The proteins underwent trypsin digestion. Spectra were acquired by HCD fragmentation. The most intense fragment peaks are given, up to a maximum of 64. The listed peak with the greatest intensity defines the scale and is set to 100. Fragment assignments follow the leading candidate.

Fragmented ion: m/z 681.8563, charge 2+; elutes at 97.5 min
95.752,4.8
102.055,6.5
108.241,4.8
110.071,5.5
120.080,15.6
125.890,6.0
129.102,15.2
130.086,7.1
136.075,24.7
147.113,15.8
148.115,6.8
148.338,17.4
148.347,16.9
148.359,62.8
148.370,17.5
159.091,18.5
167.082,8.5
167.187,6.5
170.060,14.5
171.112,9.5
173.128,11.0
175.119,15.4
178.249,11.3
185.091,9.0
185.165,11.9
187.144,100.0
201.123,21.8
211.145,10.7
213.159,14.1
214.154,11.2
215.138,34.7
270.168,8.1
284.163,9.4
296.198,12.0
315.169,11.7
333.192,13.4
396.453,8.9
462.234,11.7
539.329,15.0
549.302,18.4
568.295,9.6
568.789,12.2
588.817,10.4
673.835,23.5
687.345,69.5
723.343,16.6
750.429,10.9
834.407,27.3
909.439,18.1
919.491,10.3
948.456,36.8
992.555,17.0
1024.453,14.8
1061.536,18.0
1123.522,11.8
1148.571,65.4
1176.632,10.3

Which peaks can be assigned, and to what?
147.113 (y1) | 333.192 (y2) | 462.234 (y3) | 687.345 (y5) | 834.407 (y6) | 948.456 (y7) | 1061.536 (y8) | 1148.571 (y9) | 215.138 (b2) | 129.102 (y1-H2O) | 130.086 (y1-NH3) | 284.163 (b3-H2O) | 187.144 (a2) | 173.128 (int. LS-CO) | 201.123 (int. LS) | 102.055 (Imm-E) | 120.080 (Imm-F) | 159.091 (Imm-W)

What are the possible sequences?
{"TLSLNFPQEWK": 0.99}

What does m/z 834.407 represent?
That peak, m/z 834.407, is y6: the last 6 residues (FPQEWK), charge 1+.

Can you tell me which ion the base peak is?
At m/z 187.144 the ion is a2, which denotes the first 2 residues (TL), charge 1+, minus CO.

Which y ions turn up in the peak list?
y1, y2, y3, y5, y6, y7, y8 and y9.